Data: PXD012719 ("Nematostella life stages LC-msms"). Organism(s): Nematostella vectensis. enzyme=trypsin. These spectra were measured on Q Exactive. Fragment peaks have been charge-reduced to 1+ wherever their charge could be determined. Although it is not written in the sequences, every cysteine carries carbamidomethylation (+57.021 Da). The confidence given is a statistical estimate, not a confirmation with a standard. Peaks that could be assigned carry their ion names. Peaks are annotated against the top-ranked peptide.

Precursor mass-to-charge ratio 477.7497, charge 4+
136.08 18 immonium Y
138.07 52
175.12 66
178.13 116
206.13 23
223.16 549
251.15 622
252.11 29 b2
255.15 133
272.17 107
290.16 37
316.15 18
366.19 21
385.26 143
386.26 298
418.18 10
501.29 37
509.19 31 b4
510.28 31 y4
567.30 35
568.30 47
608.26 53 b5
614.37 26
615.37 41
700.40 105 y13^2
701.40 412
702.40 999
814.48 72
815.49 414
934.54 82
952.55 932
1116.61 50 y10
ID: HNPCVLAPTTAHVSLYK - strong, 90%
PTMs: only the fixed ones; Chemical formula: C85H134N24O24S; Monoisotopic mass: 1906.9724 Da; Error: -1.4 ppm; Bonds covered: 5 of 16; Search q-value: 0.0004; Precursor neutral mass: 1906.970 Da